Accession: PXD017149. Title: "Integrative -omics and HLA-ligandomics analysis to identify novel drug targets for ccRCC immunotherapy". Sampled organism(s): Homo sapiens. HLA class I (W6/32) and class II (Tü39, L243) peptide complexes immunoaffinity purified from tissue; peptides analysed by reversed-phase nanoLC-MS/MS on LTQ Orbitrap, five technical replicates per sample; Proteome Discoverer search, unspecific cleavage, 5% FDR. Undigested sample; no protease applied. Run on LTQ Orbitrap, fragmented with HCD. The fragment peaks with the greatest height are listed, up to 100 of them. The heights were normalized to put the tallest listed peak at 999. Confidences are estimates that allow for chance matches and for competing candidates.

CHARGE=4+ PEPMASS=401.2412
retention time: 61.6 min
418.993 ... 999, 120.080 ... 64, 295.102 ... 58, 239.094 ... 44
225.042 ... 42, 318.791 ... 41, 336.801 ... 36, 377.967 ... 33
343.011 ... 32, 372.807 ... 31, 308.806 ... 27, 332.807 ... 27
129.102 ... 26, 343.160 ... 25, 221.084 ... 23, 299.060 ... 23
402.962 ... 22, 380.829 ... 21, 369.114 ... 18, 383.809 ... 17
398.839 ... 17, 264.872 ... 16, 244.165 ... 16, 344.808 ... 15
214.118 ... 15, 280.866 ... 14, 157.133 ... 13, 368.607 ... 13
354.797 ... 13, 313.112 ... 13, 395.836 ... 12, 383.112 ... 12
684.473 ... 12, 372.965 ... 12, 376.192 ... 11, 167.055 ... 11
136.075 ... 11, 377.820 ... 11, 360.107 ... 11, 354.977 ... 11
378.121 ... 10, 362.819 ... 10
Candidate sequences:
  VNEIFMAIAKKLPK | 90%
Mods: none | Elemental formula: C75H128N18O18S | Error: -1.1 ppm | Share of listed intensity explained: 8% | Bond coverage: 4 of 13 | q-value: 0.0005 | Residues the ladder does not order: V1-N2, I4-I8, A9-L12, P13-K14
Matched peaks:
120.080 imm(F)
129.102 y1-H2O
214.118 b2
244.165 y2
343.160 b3
684.473 y6